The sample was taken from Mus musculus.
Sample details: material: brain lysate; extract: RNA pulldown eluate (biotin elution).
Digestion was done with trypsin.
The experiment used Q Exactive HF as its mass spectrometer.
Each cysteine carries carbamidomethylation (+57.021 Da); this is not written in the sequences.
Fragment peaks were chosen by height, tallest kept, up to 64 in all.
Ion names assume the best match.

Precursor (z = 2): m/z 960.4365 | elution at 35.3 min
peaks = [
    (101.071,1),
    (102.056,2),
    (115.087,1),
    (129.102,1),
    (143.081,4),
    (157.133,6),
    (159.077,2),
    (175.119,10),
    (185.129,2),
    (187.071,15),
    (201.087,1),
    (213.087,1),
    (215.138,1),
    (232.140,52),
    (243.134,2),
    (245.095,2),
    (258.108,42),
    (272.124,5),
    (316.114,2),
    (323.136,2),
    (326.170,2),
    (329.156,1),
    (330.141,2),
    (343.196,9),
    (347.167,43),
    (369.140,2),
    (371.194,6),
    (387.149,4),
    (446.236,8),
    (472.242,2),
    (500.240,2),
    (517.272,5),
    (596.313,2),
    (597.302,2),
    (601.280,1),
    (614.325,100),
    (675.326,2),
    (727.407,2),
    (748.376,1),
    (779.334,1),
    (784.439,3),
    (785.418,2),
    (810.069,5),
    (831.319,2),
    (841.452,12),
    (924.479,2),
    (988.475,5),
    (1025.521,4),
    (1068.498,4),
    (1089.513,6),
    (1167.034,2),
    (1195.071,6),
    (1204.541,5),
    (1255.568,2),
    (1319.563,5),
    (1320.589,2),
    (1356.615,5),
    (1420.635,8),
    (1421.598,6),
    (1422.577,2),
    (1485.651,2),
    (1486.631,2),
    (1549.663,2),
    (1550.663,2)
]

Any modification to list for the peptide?
Yes. To be listed: oxidation on M10 and deamidation on N17.

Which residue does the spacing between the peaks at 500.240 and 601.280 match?
That is a gap of 101.040, so it matches threonine (T) (residue mass 101.048).

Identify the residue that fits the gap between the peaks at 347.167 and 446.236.
gap=99.069; residue=valine (V); residue mass=99.068

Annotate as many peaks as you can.
y1 +R at 175.12 | y2 +G at 232.14 | y3 +N[+0.9840] at 347.17 | y4 +V at 446.24 | y5 +A at 517.27 | y6 +P at 614.33 | y7 +I at 727.41 | y9 +GG at 841.45 | y14 at 1420.64 | y15 +E at 1549.66 | b2 +GE at 187.07 | b3 +A at 258.11 | b4 +I at 371.19 | b5 +E at 500.24 | b6 +T at 601.28 | y3-H2O at 329.16 | y3-NH3 at 330.14 | y6-NH3 at 597.30 | a2 at 159.08 | a4 at 343.20 | a5 at 472.24 | internal AI-CO at 157.13 | internal AI at 185.13 | internal EA at 201.09 | internal IE-CO at 215.14 | internal IE at 243.13 | internal VN[+0.9840]G at 272.12 | imm. E at 102.06 | y15 iso1 at 1550.66

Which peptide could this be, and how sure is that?
GEAIETDDTM[+15.9949]GGIPAVN[+0.9840]GR
ID confidence: 0.99
Next best: none found

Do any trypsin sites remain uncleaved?
No missed cleavages.